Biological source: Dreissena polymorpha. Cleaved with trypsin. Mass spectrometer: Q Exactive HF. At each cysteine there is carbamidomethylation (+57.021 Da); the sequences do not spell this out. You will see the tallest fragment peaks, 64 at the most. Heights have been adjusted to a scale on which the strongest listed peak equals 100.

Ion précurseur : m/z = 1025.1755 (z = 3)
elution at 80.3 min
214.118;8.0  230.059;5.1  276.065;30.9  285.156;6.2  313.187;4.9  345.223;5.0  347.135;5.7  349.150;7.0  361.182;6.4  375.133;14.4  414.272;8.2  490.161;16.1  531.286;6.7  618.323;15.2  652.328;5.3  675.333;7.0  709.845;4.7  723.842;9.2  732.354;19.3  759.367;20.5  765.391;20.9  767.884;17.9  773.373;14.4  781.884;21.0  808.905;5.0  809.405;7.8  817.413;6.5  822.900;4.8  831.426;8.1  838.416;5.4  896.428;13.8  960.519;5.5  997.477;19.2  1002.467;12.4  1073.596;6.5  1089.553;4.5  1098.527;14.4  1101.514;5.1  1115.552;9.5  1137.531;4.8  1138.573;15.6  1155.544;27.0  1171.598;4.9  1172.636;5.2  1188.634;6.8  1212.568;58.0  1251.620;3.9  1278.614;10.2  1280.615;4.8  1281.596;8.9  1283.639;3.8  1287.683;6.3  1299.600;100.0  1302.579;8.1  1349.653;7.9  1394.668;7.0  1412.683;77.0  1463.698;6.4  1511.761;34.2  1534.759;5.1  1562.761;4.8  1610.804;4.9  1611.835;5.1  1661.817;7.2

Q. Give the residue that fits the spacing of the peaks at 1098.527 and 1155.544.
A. Gap: 57.017 | Match: glycine (G) | Residue mass: 57.021

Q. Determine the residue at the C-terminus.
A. Arginine (R).

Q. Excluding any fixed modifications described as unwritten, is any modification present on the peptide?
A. No, there is none to report.

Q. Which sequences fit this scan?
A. {"CDVDIRKDLYANVVLSGGTTMFSGIADR": "99%"}

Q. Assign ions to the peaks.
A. int(NV) at 214.12, b2 at 276.07, int(ANV) at 285.16, int(NVV) at 313.19, a3 at 347.14, int(YAN) at 349.15, y3 at 361.18, b3 at 375.13, b4 at 490.16, y5 at 531.29, y6 at 618.32, b11++ at 675.33, b12-NH3++ at 723.84, b12++ at 732.35, y7 at 765.39, b13-NH3++ at 773.37, b13++ at 781.88, b14-NH3++ at 822.90, b14++ at 831.43, y8 at 896.43, y9 at 997.48, b8 at 1002.47, b20++ at 1089.55, y10 at 1098.53, b9 at 1115.55, y11-H2O at 1137.53, y11 at 1155.54, y12 at 1212.57, b10 at 1278.61, y13-H2O at 1281.60, y13 at 1299.60, b11 at 1349.65, y14-H2O at 1394.67, y14 at 1412.68, b12 at 1463.70, y15 at 1511.76, a13 at 1534.76, b13 at 1562.76, y16 at 1610.80, b14 at 1661.82

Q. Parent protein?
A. Actin (DPMN_090958, A0A9D4QYS5), residues 286 to 313.

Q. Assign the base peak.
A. The identity of the m/z 1299.600 peak is y13: the last 13 residues (SGGTTMFSGIADR), charge 1+.

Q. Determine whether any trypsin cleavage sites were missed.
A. Count: 2. Location: after R6 and K7.

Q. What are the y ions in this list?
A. y3, y5, y6, y7, y8, y9, y10, y11, y12, y13, y14, y15 and y16.